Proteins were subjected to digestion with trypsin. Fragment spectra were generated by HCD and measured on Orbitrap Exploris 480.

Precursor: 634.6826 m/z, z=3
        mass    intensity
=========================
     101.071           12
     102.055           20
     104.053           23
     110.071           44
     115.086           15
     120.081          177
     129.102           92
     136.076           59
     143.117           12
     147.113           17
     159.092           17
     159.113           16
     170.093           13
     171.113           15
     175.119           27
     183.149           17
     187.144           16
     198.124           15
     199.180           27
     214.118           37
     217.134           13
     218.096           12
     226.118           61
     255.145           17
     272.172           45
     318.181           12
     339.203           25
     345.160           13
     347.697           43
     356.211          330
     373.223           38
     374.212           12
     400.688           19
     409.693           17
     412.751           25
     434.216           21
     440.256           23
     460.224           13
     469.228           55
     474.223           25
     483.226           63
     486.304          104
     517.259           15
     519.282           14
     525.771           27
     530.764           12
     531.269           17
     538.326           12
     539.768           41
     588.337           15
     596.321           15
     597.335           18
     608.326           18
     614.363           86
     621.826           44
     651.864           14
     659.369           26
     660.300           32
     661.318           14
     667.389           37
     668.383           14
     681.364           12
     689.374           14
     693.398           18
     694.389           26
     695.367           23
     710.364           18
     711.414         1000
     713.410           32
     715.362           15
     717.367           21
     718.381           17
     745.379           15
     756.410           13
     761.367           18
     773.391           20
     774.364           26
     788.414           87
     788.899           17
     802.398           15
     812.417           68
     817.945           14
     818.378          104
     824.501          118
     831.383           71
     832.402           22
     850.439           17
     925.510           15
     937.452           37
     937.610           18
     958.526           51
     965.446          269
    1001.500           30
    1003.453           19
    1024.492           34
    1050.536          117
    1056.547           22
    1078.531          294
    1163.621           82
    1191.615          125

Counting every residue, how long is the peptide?
Number of residues: 16.

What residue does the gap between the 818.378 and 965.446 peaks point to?
The match is phenylalanine (F): gap 147.068, residue mass 147.068.

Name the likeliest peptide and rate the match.
  YRNPETGFLLPQLTPR, 0.99

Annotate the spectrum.
- 711.414: y6
- 356.211: y6^2+
- 1078.531: b9
- 965.446: b8
- 120.081: imm. F
- 1191.615: b10
- 824.501: y7
- 1050.536: a9
- 818.378: b7
- 486.304: y4
- 614.363: y5
- 1163.621: a10
- 483.226: b8^2+
- 226.118: internal PQ
- 136.076: imm. Y
- 272.172: y2
- 347.697: y6-NH3^2+
- 539.768: b9^2+
- 373.223: y3
- 937.452: a8
- 175.119: y1
- 694.389: y6-NH3
- 474.223: b8-H2O^2+
- 412.751: y7^2+
- 339.203: internal LPQ
- 434.216: b3
- 102.055: imm. E
- 400.688: b7-H2O^2+
- 597.335: y5-NH3
- 693.398: y6-H2O
- 255.145: y2-NH3
- 409.693: b7^2+
- 531.269: b4
- 198.124: internal PQ-CO
- 756.410: b13-H2O^2+
- 318.181: internal GFL
- 101.071: imm. Q
- 530.764: b9-H2O^2+
Further peaks fit a co-eluting peptide: VNMLPYLYEK/2 at m/z 635.33, with y1 147.113, b2 214.118, b3 345.160, y5 715.362, y6 812.417, y8 1056.547